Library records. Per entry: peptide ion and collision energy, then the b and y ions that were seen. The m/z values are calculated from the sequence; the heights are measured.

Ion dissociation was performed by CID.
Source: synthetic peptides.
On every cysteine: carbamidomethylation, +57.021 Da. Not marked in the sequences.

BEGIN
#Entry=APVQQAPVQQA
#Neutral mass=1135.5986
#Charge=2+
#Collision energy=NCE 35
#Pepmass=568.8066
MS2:
218.114,9 <y2>
268.166,4 <b3>
346.172,9 <y3>
396.224,6 <b4>
445.241,3 <y4>
524.283,100 <b5>
542.293,53 <y5>
595.320,63 <b6>
613.330,8 <y6>
741.389,2 <y7>
791.441,33 <b8>
869.448,7 <y8>
919.500,45 <b9>
END

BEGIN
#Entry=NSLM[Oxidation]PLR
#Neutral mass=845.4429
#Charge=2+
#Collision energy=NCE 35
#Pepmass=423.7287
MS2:
175.119,15 <y1>
202.082,27 <b2>
266.649,8 <y4 2+>
288.203,2 <y2>
315.166,38 <b3>
323.191,35 <y5 2+>
366.707,27 <y6 2+>
385.256,98 <y3>
462.202,52 <b4>
532.291,100 <y4>
559.254,2 <b5>
645.375,77 <y5>
672.339,12 <b6>
732.407,5 <y6>
END

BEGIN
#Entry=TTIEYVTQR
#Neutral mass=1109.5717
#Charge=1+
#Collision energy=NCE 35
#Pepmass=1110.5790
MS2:
404.225,5 <y3>
445.229,7 <b4>
503.294,5 <y4>
608.293,6 <b5>
666.357,100 <y5>
707.361,4 <b6>
795.400,2 <y6>
808.409,2 <b7>
908.484,8 <y7>
1009.531,4 <y8>
END

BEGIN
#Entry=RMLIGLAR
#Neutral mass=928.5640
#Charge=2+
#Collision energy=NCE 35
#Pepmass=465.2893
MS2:
175.119,68 <y1>
246.156,5 <y2>
288.149,5 <b2>
342.715,12 <b6 2+>
359.240,4 <y3>
401.233,11 <b3>
416.262,23 <y4>
514.317,23 <b4>
529.346,25 <y5>
571.338,33 <b5>
642.430,61 <y6>
684.423,70 <b6>
755.460,100 <b7>
773.470,96 <y7>
END

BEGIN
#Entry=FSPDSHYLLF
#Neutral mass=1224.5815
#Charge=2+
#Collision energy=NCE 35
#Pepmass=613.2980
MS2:
235.108,5 <b2>
279.170,12 <y2>
346.692,1 <y5 2+>
390.208,1 <y6 2+>
392.254,2 <y3>
417.674,2 <b7 2+>
447.187,5 <b4>
474.217,13 <b8 2+>
496.248,61 <y8 2+>
530.759,100 <b9 2+>
534.219,2 <b5>
539.764,16 <y9 2+>
555.318,7 <y4>
671.278,3 <b6>
692.377,1 <y5>
779.409,5 <y6>
834.342,2 <b7>
894.436,1 <y7>
947.426,32 <b8>
991.488,15 <y8>
1060.510,27 <b9>
1078.520,1 <y9>
END

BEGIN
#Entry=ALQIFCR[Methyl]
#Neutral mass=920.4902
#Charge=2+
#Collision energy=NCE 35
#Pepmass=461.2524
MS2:
185.128,16 <b2>
189.135,11 <y1>
313.187,46 <b3>
349.165,18 <y2>
369.192,100 <y5 2+>
426.271,44 <b4>
496.234,69 <y3>
573.340,9 <b5>
609.318,80 <y4>
733.370,7 <b6>
737.376,39 <y5>
END

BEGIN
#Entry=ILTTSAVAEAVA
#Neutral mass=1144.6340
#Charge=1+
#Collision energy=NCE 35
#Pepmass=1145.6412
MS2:
686.408,3 <b7>
757.445,3 <b8>
886.488,11 <b9>
957.525,45 <b10>
1056.594,100 <b11>
END

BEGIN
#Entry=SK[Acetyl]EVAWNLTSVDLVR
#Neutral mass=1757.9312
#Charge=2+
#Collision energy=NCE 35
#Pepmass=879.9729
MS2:
258.145,5 <b2>
274.187,3 <y2>
387.187,35 <b3>
485.753,2 <b8 2+>
486.256,20 <b4>
502.298,67 <y4>
557.293,21 <b5>
601.367,17 <y5>
601.830,2 <y10 2+>
688.399,61 <y6>
743.372,29 <b6>
751.404,2 <y13 2+>
789.446,71 <y7>
836.457,1 <y14 2+>
857.415,15 <b7>
902.531,33 <y8>
970.499,31 <b8>
1016.573,97 <y9>
1071.547,27 <b9>
1158.579,8 <b10>
1202.653,100 <y10>
1257.647,18 <b11>
1273.690,72 <y11>
1372.674,33 <b12>
1485.758,5 <b13>
1501.801,22 <y13>
1584.827,14 <b14>
END